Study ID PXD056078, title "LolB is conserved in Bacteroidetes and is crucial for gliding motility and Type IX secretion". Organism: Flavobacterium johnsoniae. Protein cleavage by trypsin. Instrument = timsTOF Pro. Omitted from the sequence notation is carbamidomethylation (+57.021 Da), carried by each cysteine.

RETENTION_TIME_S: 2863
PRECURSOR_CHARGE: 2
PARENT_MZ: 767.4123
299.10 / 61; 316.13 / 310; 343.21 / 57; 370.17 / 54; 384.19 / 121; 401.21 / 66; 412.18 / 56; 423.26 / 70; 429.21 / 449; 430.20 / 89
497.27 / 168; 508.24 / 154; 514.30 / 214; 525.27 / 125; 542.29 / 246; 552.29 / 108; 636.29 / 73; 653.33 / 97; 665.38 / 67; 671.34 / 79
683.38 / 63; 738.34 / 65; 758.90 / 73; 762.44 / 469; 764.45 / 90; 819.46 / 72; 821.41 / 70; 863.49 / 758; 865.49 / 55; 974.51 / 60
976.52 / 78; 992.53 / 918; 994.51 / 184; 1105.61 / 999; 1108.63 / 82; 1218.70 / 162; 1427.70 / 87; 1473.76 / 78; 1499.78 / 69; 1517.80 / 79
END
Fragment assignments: y3 +YLK 423.26 | y5 +IE 665.38 | y6 +P 762.44 | y7 +T 863.49 | y8 +E 992.53 | y9 +L 1105.61 | y10 +L 1218.70 | b3 +SNN 316.13 | b4 +L 429.21 | b5 +L 542.29 | b6 +E 671.34 | y8-H2O 974.51 | b3-NH3 299.10 | b4-NH3 412.18 | b5-NH3 525.27 | b6-H2O 653.33 | a4 401.21 | a5 514.30 | precursor-NH3^2 758.90
Interpretation: SNNLLETPIEYLK (0.99)
Mods: none | Formula: C69H112N16O23 | Theoretical neutral mass: 1532.8086 Da | Precursor error: +0.9 ppm | Explained intensity: 74% | Bond coverage: 7 of 12 | From protein: ATP-dependent DNA helicase RecG (BKM63_17665, A0A1J7CGK7) | Position in protein: 2-14